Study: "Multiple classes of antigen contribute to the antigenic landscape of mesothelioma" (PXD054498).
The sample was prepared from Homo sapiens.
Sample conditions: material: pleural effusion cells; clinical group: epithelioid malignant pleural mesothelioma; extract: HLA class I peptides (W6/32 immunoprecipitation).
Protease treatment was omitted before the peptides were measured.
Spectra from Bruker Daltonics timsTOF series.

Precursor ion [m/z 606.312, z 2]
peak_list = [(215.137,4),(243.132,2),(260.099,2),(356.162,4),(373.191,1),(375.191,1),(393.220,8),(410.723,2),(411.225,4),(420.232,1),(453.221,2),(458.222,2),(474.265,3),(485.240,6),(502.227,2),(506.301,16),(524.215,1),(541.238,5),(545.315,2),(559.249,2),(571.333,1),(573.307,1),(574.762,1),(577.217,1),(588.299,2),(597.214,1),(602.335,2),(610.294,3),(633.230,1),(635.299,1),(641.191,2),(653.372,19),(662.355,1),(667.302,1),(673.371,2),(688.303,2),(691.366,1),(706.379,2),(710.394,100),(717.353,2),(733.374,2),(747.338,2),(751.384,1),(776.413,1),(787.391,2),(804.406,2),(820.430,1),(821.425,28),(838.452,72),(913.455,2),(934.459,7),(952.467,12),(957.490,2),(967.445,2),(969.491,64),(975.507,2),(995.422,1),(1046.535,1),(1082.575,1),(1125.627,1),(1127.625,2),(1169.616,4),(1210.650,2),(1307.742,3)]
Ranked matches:
1. EIMQGFIRAF - 0.99
Modifications: none; Calculated mass: 1210.6169 Da; Bond coverage: 9 of 9; Protein match: Glycodelin (PAEP, P09466); Residues the ladder does not order: none
Annotated peaks: 215.137 = a2, 243.132 = b2, 356.162 = b3-H2O, 373.191 = internal IMQ, 393.220 = y3, 502.227 = b4, 506.301 = y4, 541.238 = b5-H2O, 559.249 = b5, 653.372 = y5, 688.303 = b6-H2O, 710.394 = y6, 821.425 = y7-NH3, 838.452 = y7, 952.467 = y8-NH3, 957.490 = b8-H2O, 969.491 = y8, 975.507 = b8, 1046.535 = b9, 1082.575 = y9